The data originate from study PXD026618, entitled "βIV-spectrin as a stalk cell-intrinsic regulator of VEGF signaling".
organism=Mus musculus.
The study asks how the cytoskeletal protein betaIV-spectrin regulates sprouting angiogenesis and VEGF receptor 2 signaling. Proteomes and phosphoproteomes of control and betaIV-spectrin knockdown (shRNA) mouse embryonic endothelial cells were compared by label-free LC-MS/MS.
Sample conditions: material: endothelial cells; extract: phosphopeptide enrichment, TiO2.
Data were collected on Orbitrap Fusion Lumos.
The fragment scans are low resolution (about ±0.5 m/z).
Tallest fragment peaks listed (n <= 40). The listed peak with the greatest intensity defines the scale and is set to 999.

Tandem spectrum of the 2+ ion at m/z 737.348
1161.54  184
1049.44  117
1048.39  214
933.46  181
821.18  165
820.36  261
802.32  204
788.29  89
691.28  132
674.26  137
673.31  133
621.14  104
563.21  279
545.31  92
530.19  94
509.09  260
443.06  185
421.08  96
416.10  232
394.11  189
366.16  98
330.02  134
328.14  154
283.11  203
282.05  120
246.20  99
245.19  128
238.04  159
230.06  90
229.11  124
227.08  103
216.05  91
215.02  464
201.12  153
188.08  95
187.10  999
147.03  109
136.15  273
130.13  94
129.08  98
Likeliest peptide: DVLDIEQFS(+79.97)TVK - fair, 75% / DVLDIEQFST(+79.97)VK - speculative, 20%
Too few site-determining ions to place the modification firmly.
Precursor neutral mass: 1472.681 Da
Fragment assignments under the best match:
mz,ion
129.08,y1-H2O
147.03,y1
187.10,a2
215.02,b2
229.11,y2-NH3
328.14,b3
416.10,y4-H3PO4
443.06,b4
563.21,y5-H3PO4
691.28,y6-H3PO4
820.36,y7-H3PO4
821.18,y7-H3PO4 isotope
933.46,y8-H3PO4
1048.39,y9-H3PO4
1049.44,y9-H3PO4 isotope
1161.54,y10-H3PO4